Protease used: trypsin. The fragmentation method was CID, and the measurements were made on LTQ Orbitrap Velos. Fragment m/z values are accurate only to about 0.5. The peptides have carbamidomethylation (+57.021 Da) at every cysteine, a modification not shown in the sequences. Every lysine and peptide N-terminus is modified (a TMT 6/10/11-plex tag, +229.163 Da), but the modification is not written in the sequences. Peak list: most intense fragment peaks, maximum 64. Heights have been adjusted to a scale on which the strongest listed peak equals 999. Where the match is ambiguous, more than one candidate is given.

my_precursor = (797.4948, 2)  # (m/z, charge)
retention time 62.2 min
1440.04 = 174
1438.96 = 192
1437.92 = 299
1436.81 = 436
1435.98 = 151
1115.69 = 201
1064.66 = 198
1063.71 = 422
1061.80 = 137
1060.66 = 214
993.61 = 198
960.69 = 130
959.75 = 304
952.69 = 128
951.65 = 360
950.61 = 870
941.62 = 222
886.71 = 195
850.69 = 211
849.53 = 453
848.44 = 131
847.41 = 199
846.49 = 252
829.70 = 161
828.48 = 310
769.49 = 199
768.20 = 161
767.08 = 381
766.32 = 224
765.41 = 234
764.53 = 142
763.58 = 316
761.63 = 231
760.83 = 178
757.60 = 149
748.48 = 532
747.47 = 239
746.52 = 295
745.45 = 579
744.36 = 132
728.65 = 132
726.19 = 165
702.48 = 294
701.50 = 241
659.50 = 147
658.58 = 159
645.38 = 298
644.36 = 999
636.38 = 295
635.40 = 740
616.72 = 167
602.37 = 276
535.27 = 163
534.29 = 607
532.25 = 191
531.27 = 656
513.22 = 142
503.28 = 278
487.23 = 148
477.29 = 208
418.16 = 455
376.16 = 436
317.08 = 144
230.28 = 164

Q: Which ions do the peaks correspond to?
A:
644.36  b4+
950.61  y7+
635.40  y4+
531.27  b3+
534.29  y3+
745.45  b5+
748.48  y5+
418.16  b2+
849.53  y6+
376.16  y1+
1063.71  y8+
951.65  y7+ isotope
828.48  b6-H2O+
645.38  b4+ isotope
746.52  b5+ isotope
636.38  y4+ isotope
503.28  a3+
846.49  b6+
941.62  b7-H2O+
1060.66  b8+
850.69  y6+ isotope
477.29  y2+
1064.66  y8+ isotope
532.25  b3+ isotope
535.27  y3+ isotope
317.08  b1+
513.22  b3-H2O+
1061.80  b8+ isotope

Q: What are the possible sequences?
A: STLLTTLTGTK (confident)

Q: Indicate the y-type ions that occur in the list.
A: y1, y2, y3, y4, y5, y6, y7 and y8.